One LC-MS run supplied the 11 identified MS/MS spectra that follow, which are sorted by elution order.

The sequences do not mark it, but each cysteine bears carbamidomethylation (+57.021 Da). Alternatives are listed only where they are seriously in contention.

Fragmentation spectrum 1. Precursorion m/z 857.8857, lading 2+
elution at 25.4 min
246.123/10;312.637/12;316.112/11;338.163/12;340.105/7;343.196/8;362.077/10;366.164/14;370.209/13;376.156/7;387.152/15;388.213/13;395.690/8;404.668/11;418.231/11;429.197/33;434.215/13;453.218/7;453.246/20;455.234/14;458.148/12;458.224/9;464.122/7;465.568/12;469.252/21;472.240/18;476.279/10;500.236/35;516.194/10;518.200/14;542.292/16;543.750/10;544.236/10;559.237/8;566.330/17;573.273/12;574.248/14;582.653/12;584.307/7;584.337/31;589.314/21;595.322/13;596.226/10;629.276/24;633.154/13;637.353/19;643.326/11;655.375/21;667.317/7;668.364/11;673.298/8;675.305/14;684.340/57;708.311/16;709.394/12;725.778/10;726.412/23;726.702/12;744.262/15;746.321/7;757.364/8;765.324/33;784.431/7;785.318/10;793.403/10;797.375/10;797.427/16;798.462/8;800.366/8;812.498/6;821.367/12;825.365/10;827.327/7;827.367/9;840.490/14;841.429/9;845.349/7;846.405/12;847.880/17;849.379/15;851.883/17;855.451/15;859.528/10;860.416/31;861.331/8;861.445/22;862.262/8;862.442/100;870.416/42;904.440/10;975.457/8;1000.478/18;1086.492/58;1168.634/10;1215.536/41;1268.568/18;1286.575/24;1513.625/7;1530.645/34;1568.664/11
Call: AIDEAESEWSQHNAK, 99%
PTMs: none
Elemental formula: C72H107N21O28
Precursor error: -1.5 ppm
Precursor neutral mass: 1713.757 Da
Interpreted peaks: {"y4": 469.252, "y6": 684.340, "y7": 870.416, "y9": 1086.492, "y9(2+)": 543.750, "y10": 1215.536, "y11": 1286.575, "y12(2+)": 708.311, "y13": 1530.645, "b4": 429.197, "b5": 500.236, "b6": 629.276, "b8": 845.349, "b14": 1568.664, "y6-17": 667.317, "y11-18": 1268.568, "y13-17": 1513.625, "a5": 472.240, "prec-17(2+)": 849.379, "int. DEA": 316.112}

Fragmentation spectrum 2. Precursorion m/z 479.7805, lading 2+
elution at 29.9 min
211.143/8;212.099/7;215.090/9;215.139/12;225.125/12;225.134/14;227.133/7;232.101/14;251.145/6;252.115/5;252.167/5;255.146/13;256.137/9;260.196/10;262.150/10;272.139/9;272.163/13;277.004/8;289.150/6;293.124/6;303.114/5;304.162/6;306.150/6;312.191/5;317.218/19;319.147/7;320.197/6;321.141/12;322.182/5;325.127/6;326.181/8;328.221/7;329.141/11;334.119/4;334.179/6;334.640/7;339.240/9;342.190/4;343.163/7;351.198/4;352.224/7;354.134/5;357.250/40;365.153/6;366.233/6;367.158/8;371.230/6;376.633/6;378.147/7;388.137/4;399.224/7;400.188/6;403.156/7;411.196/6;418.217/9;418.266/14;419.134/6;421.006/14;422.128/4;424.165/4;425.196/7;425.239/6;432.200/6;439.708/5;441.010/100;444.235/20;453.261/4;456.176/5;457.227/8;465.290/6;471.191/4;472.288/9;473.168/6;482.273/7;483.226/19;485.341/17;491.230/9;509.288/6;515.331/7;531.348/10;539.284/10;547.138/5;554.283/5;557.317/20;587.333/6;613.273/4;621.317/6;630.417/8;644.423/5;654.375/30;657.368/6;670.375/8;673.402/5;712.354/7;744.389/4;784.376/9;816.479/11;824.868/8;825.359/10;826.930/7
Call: AAGEVLTGLK, 90%
PTMs: none
Elemental formula: C42H75N11O14
Precursor error: -3.2 ppm
Precursor neutral mass: 957.546 Da
Interpreted peaks: {"y2": 260.196, "y3": 317.218, "y4": 418.266, "y5": 531.348, "y6": 630.417, "y8": 816.479, "b4": 329.141, "y7-18(2+)": 371.230}

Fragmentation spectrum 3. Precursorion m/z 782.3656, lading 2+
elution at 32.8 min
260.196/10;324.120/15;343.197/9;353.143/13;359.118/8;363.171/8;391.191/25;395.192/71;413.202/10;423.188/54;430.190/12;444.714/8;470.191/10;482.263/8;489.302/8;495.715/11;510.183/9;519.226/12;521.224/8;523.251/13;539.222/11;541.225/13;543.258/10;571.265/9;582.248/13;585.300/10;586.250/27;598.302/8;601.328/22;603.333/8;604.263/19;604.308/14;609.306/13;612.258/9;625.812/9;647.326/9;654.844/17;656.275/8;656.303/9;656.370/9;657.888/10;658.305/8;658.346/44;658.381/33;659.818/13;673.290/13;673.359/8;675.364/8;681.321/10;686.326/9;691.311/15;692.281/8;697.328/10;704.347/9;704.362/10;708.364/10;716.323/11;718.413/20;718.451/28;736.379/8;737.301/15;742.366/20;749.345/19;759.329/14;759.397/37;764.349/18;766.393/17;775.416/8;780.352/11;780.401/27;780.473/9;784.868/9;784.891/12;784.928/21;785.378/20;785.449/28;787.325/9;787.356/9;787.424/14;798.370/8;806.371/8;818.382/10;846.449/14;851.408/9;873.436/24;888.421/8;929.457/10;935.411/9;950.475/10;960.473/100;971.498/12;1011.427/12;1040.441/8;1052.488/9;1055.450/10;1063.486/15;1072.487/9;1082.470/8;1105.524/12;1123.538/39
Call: EPDVYSNTGPITDR, 99%
PTMs: none
Elemental formula: C66H102N18O26
Precursor error: -3.0 ppm
Precursor neutral mass: 1562.717 Da
Interpreted peaks: {"y3": 391.191, "y5": 601.328, "y6": 658.346, "y7": 759.397, "y8": 873.436, "y9": 960.473, "y10": 1123.538, "b5": 604.263, "y7-17": 742.366, "y10-18": 1105.524, "b3-18": 324.120, "b4-18": 423.188, "b5-18": 586.250, "b6-18": 673.290, "b7-18": 787.325}

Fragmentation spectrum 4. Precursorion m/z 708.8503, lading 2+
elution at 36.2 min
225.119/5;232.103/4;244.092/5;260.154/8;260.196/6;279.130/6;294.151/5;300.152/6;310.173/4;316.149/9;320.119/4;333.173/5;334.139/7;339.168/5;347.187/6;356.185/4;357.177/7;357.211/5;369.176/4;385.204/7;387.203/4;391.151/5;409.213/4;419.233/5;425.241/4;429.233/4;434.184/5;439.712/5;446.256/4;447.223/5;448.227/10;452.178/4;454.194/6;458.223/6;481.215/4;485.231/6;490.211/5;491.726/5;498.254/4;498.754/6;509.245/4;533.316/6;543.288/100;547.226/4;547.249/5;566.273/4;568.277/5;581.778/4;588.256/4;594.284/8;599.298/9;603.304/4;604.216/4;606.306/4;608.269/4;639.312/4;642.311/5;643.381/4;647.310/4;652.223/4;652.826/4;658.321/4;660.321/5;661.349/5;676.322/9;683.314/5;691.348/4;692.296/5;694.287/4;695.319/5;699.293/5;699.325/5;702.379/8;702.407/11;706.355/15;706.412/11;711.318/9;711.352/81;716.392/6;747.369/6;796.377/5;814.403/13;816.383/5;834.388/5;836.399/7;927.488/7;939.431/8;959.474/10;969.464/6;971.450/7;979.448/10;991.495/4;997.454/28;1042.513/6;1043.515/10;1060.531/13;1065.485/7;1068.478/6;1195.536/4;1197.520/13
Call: SSSLDLGVDPPSSR, 99%
PTMs: none
Elemental formula: C58H97N17O24
Precursor error: -2.3 ppm
Precursor neutral mass: 1415.686 Da
Interpreted peaks: {"y5": 543.288, "y6": 658.321, "y8": 814.403, "y9": 927.488, "y10": 1042.513, "b5": 490.211, "b6": 603.304, "b7": 660.321, "b10": 971.450, "b3-18": 244.092, "b4-18": 357.177, "b7-18": 642.311, "int. SLD": 316.149, "int. GVDP": 369.176, "int. SLDL": 429.233}

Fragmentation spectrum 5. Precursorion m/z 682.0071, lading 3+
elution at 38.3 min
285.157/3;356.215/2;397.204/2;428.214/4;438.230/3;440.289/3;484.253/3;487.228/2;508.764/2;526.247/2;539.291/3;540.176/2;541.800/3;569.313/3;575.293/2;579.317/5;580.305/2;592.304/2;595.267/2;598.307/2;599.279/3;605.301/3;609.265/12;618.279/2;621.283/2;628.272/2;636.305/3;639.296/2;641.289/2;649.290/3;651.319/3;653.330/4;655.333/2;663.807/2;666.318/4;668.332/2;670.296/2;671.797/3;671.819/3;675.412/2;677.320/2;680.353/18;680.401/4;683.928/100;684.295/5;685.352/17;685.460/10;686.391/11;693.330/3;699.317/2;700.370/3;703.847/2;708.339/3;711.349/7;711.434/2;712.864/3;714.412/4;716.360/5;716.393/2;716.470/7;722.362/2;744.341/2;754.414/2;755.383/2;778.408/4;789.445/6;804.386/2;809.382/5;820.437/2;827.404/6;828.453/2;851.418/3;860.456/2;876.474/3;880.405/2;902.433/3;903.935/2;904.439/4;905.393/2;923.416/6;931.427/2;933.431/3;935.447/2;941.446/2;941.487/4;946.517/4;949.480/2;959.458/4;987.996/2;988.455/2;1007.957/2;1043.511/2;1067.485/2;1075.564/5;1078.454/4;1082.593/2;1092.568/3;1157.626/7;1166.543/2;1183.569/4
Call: LQTLDHIGGSVNTVTMSDR, 90%
PTMs: none
Elemental formula: C84H142N26O31S
Precursor error: -2.9 ppm
Precursor neutral mass: 2042.999 Da
Interpreted peaks: {"y5": 609.265, "y6": 708.339, "y7": 809.382, "y8": 923.416, "y11": 1166.543, "y16(2+)": 851.418, "b18(2+)": 935.447, "b8-18": 860.456}

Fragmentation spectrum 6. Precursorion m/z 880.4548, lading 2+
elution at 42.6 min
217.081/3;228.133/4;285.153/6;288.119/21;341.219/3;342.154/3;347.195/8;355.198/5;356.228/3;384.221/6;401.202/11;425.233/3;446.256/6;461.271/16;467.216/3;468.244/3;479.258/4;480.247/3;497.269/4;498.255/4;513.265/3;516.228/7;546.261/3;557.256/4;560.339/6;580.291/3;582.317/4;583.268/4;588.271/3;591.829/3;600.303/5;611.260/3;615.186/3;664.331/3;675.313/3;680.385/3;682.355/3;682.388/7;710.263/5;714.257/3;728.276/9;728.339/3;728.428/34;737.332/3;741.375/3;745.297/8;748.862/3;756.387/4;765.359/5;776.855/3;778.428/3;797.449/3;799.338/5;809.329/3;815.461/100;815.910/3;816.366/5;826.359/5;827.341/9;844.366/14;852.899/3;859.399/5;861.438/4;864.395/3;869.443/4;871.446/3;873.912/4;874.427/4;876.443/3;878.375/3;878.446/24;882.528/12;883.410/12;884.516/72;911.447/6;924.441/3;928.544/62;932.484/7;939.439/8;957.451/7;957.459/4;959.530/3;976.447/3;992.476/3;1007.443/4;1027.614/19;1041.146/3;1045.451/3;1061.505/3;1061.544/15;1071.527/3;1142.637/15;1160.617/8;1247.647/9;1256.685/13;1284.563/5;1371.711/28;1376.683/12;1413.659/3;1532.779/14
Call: NIGVESVQDTTGLVAEK, 90%
PTMs: none
Elemental formula: C74H126N20O29
Precursor error: -2.8 ppm
Protein match: (thale cress) hypothetical protein (AXX17_At3g55220, A0A178VFF0)
Precursor neutral mass: 1758.895 Da
Interpreted peaks: {"y3": 347.195, "y4": 446.256, "y10": 1061.544, "y11": 1160.617, "y12": 1247.647, "y13": 1376.683, "y15": 1532.779, "b2": 228.133, "b3": 285.153, "b4": 384.221, "b5": 513.265, "b6": 600.303, "b6-17": 583.268, "b9-18": 924.441, "a4": 356.228, "prec-18(2+)": 871.446}

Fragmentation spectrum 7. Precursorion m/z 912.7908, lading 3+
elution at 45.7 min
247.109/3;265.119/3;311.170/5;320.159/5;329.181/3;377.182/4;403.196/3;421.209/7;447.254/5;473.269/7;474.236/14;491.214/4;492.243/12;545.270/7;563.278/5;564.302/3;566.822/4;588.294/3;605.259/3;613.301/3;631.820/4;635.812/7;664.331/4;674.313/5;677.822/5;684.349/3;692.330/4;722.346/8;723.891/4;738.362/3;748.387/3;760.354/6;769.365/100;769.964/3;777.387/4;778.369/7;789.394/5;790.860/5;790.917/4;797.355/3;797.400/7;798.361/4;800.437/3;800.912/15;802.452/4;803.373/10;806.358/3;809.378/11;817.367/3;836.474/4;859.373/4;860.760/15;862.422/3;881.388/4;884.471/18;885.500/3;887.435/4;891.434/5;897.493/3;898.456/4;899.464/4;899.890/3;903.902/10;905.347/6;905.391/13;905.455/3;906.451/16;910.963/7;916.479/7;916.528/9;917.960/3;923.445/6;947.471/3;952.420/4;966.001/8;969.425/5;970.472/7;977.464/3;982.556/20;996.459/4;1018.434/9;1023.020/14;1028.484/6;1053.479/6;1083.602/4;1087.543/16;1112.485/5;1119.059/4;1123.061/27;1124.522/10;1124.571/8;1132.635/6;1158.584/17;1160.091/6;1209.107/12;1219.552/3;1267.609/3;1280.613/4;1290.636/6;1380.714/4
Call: GVYTAAENYPSHADKPSITLVEAFR, 90%
PTMs: none
Elemental formula: C123H186N32O39
Precursor error: -1.8 ppm
Precursor neutral mass: 2735.351 Da
Interpreted peaks: {"y5(2+)": 311.170, "y10": 1132.635, "y10(2+)": 566.822, "y13(2+)": 723.891, "y16(2+)": 884.471, "y17(2+)": 966.001, "y18(2+)": 1023.020, "y19(2+)": 1087.543, "y20(2+)": 1123.061, "y21(2+)": 1158.584, "y22(2+)": 1209.107, "y23(2+)": 1290.636, "y23(3+)": 860.760, "b3": 320.159, "b4": 421.209, "b5": 492.243, "b6": 563.278, "b7": 692.330, "b8": 806.358, "b9": 969.425, "b4-18": 403.196, "b5-18": 474.236, "b6-18": 545.270, "b7-18": 674.313, "a7": 664.331, "a8": 778.369}

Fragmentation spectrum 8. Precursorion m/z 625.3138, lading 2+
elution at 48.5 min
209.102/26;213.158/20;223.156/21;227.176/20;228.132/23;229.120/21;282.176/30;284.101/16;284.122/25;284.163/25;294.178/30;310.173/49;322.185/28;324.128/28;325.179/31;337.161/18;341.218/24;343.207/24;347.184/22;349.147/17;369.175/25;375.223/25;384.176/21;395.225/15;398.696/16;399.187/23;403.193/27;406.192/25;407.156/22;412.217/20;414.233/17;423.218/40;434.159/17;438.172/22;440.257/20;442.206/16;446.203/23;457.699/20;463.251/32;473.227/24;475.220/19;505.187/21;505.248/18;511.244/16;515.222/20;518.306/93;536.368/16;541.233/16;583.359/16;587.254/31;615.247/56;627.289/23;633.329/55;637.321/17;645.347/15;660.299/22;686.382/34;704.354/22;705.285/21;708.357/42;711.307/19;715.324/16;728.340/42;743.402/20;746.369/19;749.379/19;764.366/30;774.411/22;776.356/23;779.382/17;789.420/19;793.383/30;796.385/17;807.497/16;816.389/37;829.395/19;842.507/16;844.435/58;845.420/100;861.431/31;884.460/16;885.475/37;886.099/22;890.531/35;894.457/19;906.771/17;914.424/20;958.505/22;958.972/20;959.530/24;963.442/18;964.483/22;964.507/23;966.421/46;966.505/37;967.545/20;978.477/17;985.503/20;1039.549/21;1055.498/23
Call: DAHNLLEYFK, 90%
PTMs: none
Elemental formula: C58H84N14O17
Precursor error: -0.7 ppm
Precursor neutral mass: 1248.613 Da
Interpreted peaks: {"y2": 294.178, "b3": 324.128, "b4": 438.172, "b7": 793.383, "b7-17": 776.356}

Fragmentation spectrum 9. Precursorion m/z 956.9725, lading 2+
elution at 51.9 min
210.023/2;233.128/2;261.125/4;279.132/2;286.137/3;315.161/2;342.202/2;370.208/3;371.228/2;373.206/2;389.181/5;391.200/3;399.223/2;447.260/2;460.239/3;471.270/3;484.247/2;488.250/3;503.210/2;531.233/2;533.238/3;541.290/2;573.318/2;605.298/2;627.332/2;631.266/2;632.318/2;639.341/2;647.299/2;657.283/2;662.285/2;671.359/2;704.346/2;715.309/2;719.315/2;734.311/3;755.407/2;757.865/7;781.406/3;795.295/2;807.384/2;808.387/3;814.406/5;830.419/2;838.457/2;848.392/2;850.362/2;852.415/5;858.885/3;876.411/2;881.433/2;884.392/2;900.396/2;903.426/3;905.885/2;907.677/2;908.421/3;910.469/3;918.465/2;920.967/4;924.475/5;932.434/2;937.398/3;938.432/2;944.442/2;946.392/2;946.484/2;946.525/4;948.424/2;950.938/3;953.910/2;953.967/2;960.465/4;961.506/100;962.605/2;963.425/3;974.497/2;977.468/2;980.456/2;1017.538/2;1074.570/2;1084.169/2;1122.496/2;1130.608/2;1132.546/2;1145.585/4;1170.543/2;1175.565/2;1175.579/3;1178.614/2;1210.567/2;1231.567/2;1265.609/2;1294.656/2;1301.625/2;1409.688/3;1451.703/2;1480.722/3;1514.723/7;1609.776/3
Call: GIDIPDVAHVINYDM(+15.99)PK, 90%
PTMs: oxidation on M15
Elemental formula: C85H133N21O27S
Precursor error: -5.0 ppm
Precursor neutral mass: 1911.930 Da
Interpreted peaks: {"y3": 391.200, "y9": 1132.546, "y13": 1514.723, "y13(2+)": 757.865, "y14(2+)": 814.406, "b3": 286.137, "b4": 399.223, "b8": 781.406, "b9": 918.465, "b10": 1017.538, "b11": 1130.608, "y8-18": 977.468, "a4": 371.228}

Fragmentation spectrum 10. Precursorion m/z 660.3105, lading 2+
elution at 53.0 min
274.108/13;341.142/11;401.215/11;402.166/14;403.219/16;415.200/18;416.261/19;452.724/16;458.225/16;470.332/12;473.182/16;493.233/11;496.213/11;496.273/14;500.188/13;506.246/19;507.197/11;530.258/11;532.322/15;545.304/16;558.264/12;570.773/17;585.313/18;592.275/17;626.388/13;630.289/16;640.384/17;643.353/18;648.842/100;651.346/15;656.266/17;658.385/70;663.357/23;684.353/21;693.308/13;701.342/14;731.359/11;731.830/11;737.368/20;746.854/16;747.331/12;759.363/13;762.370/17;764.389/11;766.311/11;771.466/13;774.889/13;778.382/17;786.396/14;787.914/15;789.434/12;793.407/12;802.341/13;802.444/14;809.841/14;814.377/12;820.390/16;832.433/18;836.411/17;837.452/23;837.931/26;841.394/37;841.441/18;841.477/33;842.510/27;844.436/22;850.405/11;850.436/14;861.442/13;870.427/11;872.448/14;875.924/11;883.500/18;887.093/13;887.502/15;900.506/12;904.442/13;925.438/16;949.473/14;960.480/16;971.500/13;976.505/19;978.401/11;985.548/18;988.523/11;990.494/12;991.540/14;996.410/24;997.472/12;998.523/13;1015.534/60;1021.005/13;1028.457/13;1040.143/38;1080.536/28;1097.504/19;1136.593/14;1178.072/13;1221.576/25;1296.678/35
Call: (+42.01)-M(+15.99)DDELLELQR, 90%
PTMs: acetylation on the N-terminus and oxidation on M1
Elemental formula: C54H90N14O22S
Precursor error: -0.8 ppm
Precursor neutral mass: 1318.606 Da
Interpreted peaks: {"y3": 416.261, "y4": 545.304, "y5": 658.385, "y6": 771.466, "y7": 900.506, "y8": 1015.534, "y8-17": 998.523}

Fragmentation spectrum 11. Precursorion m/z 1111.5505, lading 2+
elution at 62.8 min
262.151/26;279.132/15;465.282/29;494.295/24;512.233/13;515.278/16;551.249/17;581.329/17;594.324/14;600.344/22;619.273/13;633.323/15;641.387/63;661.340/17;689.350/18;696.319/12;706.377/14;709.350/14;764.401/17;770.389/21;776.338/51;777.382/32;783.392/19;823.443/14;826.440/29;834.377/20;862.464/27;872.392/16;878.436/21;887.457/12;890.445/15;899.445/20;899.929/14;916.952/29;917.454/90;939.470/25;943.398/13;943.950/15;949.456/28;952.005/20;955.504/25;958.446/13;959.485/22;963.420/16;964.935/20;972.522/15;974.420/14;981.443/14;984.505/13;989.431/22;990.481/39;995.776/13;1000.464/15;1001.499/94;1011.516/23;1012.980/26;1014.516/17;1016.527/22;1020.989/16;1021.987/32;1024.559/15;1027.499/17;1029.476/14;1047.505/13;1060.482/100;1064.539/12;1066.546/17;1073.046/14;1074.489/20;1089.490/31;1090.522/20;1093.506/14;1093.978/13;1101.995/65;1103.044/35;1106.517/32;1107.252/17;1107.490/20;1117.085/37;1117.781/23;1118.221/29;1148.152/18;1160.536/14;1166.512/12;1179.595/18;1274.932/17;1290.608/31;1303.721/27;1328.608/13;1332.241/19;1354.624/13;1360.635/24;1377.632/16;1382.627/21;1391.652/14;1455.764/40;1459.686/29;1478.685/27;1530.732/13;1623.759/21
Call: EIFPIYVGQLDEANETDLR, 90%
PTMs: none
Elemental formula: C99H152N24O34
Precursor error: -1.7 ppm
Precursor neutral mass: 2221.086 Da
Interpreted peaks: {"y5": 633.323, "y12": 1360.635, "y13": 1459.686, "y16(2+)": 916.952, "y17(2+)": 990.481, "b5": 600.344, "b7": 862.464, "prec-17(2+)": 1103.044}

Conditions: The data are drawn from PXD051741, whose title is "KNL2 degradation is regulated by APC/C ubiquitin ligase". Origin (species): Arabidopsis thaliana. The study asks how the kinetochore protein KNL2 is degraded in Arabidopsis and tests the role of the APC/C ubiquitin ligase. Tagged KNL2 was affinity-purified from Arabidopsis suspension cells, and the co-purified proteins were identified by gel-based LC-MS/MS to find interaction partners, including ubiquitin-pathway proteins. The sample: extract: IgG bead affinity purification, in-gel tryptic digest. Cleavage enzyme: trypsin. Instrument | maXis.